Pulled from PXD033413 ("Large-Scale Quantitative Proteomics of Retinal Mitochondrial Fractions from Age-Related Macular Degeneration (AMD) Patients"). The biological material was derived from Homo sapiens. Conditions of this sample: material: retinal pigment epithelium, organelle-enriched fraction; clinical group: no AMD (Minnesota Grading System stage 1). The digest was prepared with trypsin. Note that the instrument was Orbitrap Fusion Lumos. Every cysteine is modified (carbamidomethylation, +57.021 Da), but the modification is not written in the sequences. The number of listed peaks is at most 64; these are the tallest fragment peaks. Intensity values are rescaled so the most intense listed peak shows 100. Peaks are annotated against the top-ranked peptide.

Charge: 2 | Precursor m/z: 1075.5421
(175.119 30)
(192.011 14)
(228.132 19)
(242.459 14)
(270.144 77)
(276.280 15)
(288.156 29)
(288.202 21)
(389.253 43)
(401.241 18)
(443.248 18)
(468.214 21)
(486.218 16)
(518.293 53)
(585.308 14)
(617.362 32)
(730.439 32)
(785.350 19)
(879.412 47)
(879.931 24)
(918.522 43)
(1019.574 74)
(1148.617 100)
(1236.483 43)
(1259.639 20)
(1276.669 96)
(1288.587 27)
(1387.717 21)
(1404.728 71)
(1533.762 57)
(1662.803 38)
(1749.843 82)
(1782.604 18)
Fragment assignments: 175.12 (y_1 +R) | 288.20 (y_2 +I) | 389.25 (y_3 +T) | 518.29 (y_4 +E) | 617.36 (y_5 +V) | 730.44 (y_6 +L) | 918.52 (y_8 +ST) | 1019.57 (y_9 +T) | 1148.62 (y_10 +E) | 1276.67 (y_11 +Q) | 1404.73 (y_12 +Q) | 1533.76 (y_13 +E) | 1662.80 (y_14 +E) | 1749.84 (y_15 +S) | 288.16 (b_3 +SSL) | 401.24 (b_4 +L) | 1259.64 (y_11-NH3) | 1387.72 (y_12-NH3) | 270.14 (b_3-H2O) | 443.25 (int LLSE)
Top hit: SSLLSEEQQETSTLVETIR - high, 99%
Modified residues: none; Monoisotopic mass: 2149.0750 Da; Error: -2.5 ppm; Share of listed intensity explained: 77%; From protein: DENN domain-containing protein 4C (DENND4C, Q5VZ89); Protein's organism: Homo sapiens